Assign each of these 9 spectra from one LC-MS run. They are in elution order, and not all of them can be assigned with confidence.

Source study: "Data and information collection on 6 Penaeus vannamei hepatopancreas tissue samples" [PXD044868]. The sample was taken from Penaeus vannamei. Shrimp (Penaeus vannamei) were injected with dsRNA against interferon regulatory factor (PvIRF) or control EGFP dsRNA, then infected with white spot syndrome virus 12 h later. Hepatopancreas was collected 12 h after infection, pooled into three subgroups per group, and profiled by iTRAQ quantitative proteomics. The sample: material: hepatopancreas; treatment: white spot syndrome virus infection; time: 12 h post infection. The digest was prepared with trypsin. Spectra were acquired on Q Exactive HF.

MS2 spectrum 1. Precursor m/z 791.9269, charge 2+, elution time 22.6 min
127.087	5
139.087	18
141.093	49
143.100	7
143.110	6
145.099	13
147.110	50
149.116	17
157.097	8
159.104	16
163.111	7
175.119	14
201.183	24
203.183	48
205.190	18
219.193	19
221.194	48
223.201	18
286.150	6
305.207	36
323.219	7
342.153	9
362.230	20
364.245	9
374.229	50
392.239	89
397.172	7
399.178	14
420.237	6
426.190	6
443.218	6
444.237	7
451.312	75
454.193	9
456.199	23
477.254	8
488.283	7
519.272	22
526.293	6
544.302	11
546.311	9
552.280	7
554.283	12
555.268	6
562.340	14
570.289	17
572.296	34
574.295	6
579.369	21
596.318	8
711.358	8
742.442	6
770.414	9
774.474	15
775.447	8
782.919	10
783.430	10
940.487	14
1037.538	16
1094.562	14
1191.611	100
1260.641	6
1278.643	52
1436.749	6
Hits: no confident match

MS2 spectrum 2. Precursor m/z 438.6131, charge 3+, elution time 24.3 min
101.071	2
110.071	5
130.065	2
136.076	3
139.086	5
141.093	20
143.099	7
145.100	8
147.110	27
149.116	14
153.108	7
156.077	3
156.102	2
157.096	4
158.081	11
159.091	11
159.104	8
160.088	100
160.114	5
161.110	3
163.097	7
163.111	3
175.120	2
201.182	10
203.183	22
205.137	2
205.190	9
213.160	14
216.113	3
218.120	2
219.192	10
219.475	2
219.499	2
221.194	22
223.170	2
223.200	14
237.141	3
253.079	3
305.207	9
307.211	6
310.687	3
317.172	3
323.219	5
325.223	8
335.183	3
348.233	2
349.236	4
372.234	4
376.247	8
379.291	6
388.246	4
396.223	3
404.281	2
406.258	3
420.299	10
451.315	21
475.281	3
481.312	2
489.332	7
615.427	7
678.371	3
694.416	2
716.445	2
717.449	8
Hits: unidentified

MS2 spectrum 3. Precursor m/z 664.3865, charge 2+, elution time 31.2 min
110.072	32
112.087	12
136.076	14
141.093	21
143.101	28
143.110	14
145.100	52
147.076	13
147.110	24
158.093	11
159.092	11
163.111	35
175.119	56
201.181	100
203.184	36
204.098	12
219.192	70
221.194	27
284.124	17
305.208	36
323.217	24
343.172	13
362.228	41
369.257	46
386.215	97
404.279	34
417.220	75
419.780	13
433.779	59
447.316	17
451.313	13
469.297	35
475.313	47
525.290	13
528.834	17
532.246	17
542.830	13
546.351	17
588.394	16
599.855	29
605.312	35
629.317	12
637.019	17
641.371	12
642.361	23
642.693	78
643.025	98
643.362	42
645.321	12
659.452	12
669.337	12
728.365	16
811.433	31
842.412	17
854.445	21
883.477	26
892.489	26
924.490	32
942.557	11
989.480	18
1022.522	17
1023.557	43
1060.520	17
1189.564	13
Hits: {"[iTRAQ8plex]-VAALPADGPGR": "65%", "anything else": "35%"}
Peak labels: [(112.09, "imm R-NH3"), (158.09, "y1-NH3"), (175.12, "y1"), (386.22, "y4"), (404.28, "b1"), (447.32, "a2"), (475.31, "b2"), (546.35, "b3"), (659.45, "b4"), (669.34, "y7"), (924.49, "y10"), (942.56, "b7")]

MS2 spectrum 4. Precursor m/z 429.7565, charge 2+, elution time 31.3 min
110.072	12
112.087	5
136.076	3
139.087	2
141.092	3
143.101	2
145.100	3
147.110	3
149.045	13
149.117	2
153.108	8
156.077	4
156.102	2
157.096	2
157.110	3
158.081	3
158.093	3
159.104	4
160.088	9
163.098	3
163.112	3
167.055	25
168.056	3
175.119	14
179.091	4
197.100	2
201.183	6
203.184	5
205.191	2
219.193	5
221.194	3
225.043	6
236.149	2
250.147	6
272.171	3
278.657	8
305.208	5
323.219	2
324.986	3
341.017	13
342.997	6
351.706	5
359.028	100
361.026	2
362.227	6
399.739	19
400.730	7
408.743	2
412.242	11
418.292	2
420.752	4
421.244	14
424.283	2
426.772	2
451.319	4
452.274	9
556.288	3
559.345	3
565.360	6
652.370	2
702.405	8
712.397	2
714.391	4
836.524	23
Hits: none found

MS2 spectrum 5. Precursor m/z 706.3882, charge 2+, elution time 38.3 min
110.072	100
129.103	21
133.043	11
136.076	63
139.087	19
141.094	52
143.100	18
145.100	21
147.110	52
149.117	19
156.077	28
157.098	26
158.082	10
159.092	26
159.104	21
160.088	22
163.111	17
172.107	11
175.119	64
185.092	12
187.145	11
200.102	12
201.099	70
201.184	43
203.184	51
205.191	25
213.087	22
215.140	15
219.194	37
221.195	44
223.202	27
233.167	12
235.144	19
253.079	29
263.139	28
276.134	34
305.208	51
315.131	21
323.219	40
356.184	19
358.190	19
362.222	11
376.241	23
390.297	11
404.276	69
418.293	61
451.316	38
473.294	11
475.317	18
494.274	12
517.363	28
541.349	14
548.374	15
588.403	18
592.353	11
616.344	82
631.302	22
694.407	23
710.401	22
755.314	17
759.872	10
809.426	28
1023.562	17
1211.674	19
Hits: no confident match

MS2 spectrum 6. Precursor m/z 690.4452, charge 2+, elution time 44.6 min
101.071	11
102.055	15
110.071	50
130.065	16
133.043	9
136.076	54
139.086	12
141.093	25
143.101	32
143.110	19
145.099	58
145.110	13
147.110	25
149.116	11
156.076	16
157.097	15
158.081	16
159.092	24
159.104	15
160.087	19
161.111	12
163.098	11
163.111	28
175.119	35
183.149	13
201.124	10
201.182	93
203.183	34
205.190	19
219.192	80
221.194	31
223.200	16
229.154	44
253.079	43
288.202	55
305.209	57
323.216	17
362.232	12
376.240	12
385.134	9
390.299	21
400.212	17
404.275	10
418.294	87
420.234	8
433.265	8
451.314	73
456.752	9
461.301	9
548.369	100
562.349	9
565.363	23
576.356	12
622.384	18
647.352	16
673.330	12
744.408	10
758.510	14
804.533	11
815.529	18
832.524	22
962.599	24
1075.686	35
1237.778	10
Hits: {"[iTRAQ8plex]-IFGPLPK[iTRAQ8plex]": "60%", "anything else": "40%"}
Peak labels: [(305.21, "tag ion"), (390.30, "a1"), (418.29, "b1"), (451.31, "y1"), (548.37, "y2"), (565.36, "b2"), (622.38, "b3"), (758.51, "y4"), (815.53, "y5"), (832.52, "b5"), (962.60, "y6")]

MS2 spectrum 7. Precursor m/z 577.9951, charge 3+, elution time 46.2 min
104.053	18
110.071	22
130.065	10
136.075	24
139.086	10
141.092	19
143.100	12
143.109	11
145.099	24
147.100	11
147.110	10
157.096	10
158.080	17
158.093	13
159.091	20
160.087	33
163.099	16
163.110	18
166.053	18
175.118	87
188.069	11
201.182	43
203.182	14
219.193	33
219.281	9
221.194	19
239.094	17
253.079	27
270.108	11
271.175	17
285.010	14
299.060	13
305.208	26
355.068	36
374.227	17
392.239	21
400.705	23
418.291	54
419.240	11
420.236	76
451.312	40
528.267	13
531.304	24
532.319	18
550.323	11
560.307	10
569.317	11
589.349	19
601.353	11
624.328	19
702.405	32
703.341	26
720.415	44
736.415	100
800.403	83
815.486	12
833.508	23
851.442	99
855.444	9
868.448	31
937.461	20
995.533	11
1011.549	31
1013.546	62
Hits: {"[iTRAQ8plex]-LGGSTIVPGDVAWR": "95%"}
Mods: an iTRAQ 8-plex tag on the N-terminus
Share of listed intensity explained: 29%
Species: Penaeus vannamei
Peak labels: [(158.09, "y1-NH3"), (159.09, "imm W"), (175.12, "y1"), (270.11, "internal PGD"), (400.71, "y7++"), (418.29, "b1"), (531.30, "y4"), (601.35, "b4-H2O"), (702.41, "b5-H2O"), (703.34, "y6"), (720.42, "b5"), (800.40, "y7"), (815.49, "b6-H2O"), (833.51, "b6"), (995.53, "y9-NH3")]

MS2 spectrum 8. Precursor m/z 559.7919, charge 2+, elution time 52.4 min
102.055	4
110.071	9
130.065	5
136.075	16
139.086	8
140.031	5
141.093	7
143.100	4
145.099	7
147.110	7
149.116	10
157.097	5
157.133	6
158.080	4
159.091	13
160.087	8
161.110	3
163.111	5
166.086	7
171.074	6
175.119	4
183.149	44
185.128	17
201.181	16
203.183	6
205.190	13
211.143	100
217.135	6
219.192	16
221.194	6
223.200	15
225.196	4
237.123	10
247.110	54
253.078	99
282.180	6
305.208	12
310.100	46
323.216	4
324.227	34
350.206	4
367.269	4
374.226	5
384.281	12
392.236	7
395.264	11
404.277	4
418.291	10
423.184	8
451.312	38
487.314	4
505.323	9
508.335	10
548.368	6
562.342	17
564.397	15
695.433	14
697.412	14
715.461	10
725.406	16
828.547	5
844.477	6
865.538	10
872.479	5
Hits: unidentified

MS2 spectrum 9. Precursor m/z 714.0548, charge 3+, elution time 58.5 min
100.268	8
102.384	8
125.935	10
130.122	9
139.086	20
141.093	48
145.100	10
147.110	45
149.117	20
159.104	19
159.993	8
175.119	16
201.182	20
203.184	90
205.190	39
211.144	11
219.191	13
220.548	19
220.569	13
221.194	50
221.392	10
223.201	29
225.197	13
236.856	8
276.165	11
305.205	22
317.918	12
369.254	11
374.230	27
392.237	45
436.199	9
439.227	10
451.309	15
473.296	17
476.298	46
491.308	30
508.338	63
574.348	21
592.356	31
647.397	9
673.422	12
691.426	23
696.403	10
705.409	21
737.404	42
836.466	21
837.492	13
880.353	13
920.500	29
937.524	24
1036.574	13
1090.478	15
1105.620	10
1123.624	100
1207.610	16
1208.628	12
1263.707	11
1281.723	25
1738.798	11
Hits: no confident match